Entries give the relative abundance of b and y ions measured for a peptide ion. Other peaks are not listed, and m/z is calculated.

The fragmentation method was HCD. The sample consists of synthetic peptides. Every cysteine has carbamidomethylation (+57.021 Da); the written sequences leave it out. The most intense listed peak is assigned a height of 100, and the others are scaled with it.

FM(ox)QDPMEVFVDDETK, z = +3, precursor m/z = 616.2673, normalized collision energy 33
- [147.11]=14 "y1"
- [248.16]=40 "y2"
- [295.11]=22 "b2"
- [377.20]=9 "y3"
- [423.17]=8 "b3"
- [427.20]=3 "y7++"
- [492.23]=28 "y4"
- [538.20]=55 "b4"
- [607.26]=78 "y5"
- [635.25]=46 "b5"
- [706.33]=92 "y6"
- [766.29]=29 "b6"
- [853.39]=100 "y7"
- [895.33]=55 "b7"
- [952.46]=29 "y8"
- [994.40]=17 "b8"
- [1081.50]=12 "y9"

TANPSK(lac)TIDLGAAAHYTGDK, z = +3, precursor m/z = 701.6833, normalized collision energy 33
- [147.11]=62 "y1"
- [173.09]=74 "b2"
- [287.14]=24 "b3"
- [319.16]=22 "y3"
- [360.67]=9 "y6++"
- [384.19]=8 "b4"
- [420.21]=27 "y4"
- [431.71]=9 "y8++"
- [467.22]=19 "y9++"
- [495.74]=20 "y10++"
- [552.28]=22 "y11++"
- [583.27]=49 "y5"
- [609.79]=10 "y12++"
- [621.32]=8 "b12++"
- [666.33]=13 "y13++"
- [716.86]=22 "y14++"
- [720.33]=39 "y6"
- [772.38]=6 "b7"
- [791.37]=29 "y7"
- [816.92]=13 "y15++"
- [860.43]=24 "y16++"
- [862.41]=36 "y8"
- [908.96]=46 "y17++"
- [933.44]=31 "y9"
- [990.46]=100 "y10"
- [1103.55]=34 "y11"
- [1218.57]=65 "y12"
- [1331.66]=33 "y13"
- [1432.71]=29 "y14"

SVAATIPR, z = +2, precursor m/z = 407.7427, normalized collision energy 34
- [175.12]=16 "y1"
- [187.11]=32 "b2"
- [258.14]=8 "b3"
- [272.17]=18 "y2"
- [329.18]=1 "b4"
- [385.26]=7 "y3"
- [486.30]=25 "y4"
- [557.34]=26 "y5"
- [628.38]=100 "y6"
- [727.45]=1 "y7"

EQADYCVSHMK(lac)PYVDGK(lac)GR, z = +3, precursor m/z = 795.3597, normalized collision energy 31
- [175.12]=14 "y1"
- [232.14]=4 "y2"
- [258.11]=27 "b2"
- [329.15]=12 "b3"
- [352.19]=5 "y6++"
- [482.25]=17 "y8++"
- [703.37]=27 "y6"
- [716.36]=8 "y11++"
- [759.82]=1 "b12++"
- [759.87]=28 "y12++"
- [809.41]=4 "y13++"
- [866.44]=11 "y7"
- [963.49]=100 "y8"
- [1163.61]=13 "y9"
- [1294.65]=17 "y10"
- [1431.70]=16 "y11"
- [1518.74]=3 "y12"

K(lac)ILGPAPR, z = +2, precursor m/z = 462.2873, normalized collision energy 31
- [175.12]=75 "y1"
- [272.17]=11 "y2"
- [305.69]=2 "y6++"
- [314.21]=27 "b2"
- [343.21]=6 "y3"
- [375.23]=2 "b7++"
- [427.29]=12 "b3"
- [440.26]=30 "y4"
- [484.31]=5 "b4"
- [497.28]=52 "y5"
- [610.37]=100 "y6"
- [723.45]=14 "y7"

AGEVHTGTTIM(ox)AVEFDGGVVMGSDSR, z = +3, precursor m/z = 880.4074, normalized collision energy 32
- [129.07]=11 "b2"
- [175.12]=39 "y1"
- [258.11]=3 "b3"
- [262.15]=38 "y2"
- [357.18]=12 "b4"
- [454.22]=7 "y9++"
- [464.21]=16 "y4"
- [521.23]=31 "y5"
- [540.24]=1 "y11++"
- [557.76]=39 "b11++"
- [593.28]=37 "b12++"
- [595.28]=3 "b6"
- [652.27]=43 "y6"
- [751.34]=55 "y7"
- [753.35]=13 "b8"
- [850.41]=9 "y8"
- [854.40]=13 "b9"
- [907.43]=100 "y9"
- [964.45]=67 "y10"
- [967.48]=20 "b10"
- [1060.00]=8 "b21++"
- [1079.48]=13 "y11"
- [1088.51]=4 "b22++"
- [1114.52]=7 "b11"
- [1185.56]=7 "b12"
- [1191.56]=7 "y23++"
- [1226.55]=28 "y12"
- [1284.63]=5 "b13"
- [1355.59]=40 "y13"

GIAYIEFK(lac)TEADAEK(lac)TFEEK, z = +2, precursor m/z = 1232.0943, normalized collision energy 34
- [147.11]=50 "y1"
- [171.11]=48 "b2"
- [242.15]=100 "b3"
- [552.27]=33 "y4"
- [653.31]=53 "y5"
- [853.43]=67 "y6"
- [1053.51]=30 "y8"
- [1239.57]=31 "y10"
- [1368.62]=36 "y11"
- [1469.66]=58 "y12"

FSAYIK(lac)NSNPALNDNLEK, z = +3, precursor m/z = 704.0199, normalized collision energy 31
- [147.11]=85 "y1"
- [235.11]=33 "b2"
- [276.16]=24 "y2"
- [306.14]=31 "b3"
- [458.74]=1 "y8++"
- [469.21]=40 "b4"
- [503.28]=25 "y4"
- [507.27]=83 "y9++"
- [549.27]=8 "b9++"
- [564.29]=3 "y10++"
- [582.29]=22 "b5"
- [618.31]=16 "y5"
- [633.31]=1 "b11++"
- [689.85]=4 "b12++"
- [732.35]=74 "y6"
- [746.88]=3 "b13++"
- [782.41]=20 "b6"
- [845.44]=60 "y7"
- [861.41]=14 "b15++"
- [896.45]=32 "b7"
- [916.47]=21 "y8"
- [938.48]=7 "y16++"
- [1013.53]=100 "y9"
- [1097.53]=28 "b9"
- [1127.57]=5 "y10"
- [1214.60]=3 "y11"
- [1265.62]=11 "b11"
- [1328.64]=11 "y12"
- [1492.74]=3 "b13"

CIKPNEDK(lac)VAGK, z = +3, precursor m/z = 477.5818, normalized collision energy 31
- [138.09]=2 "y3++"
- [147.11]=42 "y1"
- [187.62]=1 "y4++"
- [204.13]=83 "y2"
- [275.17]=100 "y3"
- [287.68]=7 "y5++"
- [345.20]=8 "y6++"
- [371.68]=1 "b6++"
- [374.24]=60 "y4"
- [402.22]=8 "b3"
- [409.72]=1 "y7++"
- [515.26]=18 "y9++"
- [574.36]=34 "y5"
- [579.31]=57 "y10++"
- [613.31]=5 "b5"
- [635.85]=10 "y11++"
- [642.82]=3 "b11++"
- [689.38]=34 "y6"
- [742.36]=1 "b6"
- [818.43]=13 "y7"
- [932.47]=3 "y8"
- [1029.52]=16 "y9"
- [1157.62]=1 "y10"

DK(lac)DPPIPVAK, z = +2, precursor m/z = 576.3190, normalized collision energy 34
- [147.11]=7 "y1"
- [218.15]=10 "y2"
- [316.15]=24 "b2"
- [317.22]=2 "y3"
- [361.23]=9 "y7++"
- [414.27]=55 "y4"
- [431.18]=22 "b3"
- [527.36]=2 "y5"
- [624.41]=11 "y6"
- [625.28]=1 "b5"
- [721.46]=100 "y7"
- [738.37]=1 "b6"
- [836.49]=10 "y8"